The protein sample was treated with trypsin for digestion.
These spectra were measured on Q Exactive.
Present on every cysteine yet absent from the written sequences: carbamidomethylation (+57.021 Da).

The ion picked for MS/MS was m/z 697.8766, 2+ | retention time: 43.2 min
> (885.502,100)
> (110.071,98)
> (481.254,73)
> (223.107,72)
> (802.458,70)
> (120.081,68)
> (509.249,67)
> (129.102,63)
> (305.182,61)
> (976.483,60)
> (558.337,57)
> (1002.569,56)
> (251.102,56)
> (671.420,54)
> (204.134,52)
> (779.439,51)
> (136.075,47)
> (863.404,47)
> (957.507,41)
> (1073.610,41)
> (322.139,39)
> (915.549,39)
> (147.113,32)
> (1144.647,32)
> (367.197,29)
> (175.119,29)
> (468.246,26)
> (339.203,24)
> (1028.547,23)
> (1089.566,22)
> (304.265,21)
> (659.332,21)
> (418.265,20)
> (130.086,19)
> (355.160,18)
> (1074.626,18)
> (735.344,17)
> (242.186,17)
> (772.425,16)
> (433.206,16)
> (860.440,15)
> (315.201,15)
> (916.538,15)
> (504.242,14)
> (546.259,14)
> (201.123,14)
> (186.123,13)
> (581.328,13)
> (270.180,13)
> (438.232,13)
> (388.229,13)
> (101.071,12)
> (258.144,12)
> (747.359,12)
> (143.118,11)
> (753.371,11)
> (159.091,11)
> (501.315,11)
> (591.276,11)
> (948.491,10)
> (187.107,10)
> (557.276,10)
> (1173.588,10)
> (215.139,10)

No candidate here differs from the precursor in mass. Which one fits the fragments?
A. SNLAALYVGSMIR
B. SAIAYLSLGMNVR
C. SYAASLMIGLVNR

(C)
Matches among the b and y ions: 1 for A, 2 for B and 12 for C.

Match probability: 0.99
Matched peaks:
- y_1, 175.119
- y_3, 388.229
- y_4, 501.315
- y_5, 558.337
- y_6, 671.420
- y_7, 802.458
- y_8, 915.549
- y_9, 1002.569
- y_10, 1073.610
- y_11, 1144.647
- b_2, 251.102
- b_3, 322.139
- a_2, 223.107
- int GLV, 270.180
- imm. Y, 136.075